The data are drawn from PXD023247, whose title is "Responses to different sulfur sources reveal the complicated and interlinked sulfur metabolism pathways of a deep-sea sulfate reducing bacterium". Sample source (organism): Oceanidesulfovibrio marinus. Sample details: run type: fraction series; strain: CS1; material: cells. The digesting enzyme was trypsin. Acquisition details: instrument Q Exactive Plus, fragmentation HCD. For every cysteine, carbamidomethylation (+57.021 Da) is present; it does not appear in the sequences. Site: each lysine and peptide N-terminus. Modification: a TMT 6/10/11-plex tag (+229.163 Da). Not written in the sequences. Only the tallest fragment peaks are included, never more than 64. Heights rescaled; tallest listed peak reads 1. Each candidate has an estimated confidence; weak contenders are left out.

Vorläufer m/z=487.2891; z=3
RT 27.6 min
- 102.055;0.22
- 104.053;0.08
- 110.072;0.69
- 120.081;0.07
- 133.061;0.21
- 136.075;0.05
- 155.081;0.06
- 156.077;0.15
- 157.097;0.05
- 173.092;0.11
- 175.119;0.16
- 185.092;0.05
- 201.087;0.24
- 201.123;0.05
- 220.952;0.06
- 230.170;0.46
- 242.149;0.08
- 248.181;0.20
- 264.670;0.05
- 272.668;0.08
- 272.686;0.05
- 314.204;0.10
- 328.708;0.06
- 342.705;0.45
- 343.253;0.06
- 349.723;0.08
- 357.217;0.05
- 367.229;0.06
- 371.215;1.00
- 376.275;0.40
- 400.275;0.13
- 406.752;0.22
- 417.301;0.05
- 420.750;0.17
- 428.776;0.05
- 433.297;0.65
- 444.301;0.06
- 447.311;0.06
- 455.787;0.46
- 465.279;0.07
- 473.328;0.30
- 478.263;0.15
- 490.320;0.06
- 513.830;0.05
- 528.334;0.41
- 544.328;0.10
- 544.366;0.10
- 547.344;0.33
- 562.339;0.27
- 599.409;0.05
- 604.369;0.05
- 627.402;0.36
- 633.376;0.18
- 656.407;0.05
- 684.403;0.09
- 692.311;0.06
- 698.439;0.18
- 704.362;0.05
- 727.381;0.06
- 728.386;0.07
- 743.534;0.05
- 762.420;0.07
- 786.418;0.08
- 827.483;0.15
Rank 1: LGQVAEAEGK
ID confidence: 0.99
Alternatives: none
Mods: only the fixed ones; Molecular formula: C58[13C]8H112N14[15N]2O20; Theoretical neutral mass: 1458.8448 Da; Error: +0.5 ppm; Explained intensity: 35%; Cleavages seen: 9 of 9; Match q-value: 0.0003; Neutral mass: 1458.845 Da
Assigned peaks: 376.275 = y1, 433.297 = y2, 562.339 = y3, 633.376 = y4, 762.420 = y5, 343.253 = b1, 400.275 = b2, 528.334 = b3, 627.402 = b4, 698.439 = b5, 827.483 = b6, 544.328 = y3-H2O, 272.668 = y3-H2O++, 599.409 = a4, 102.055 = Imm-E, 230.170 = whole tag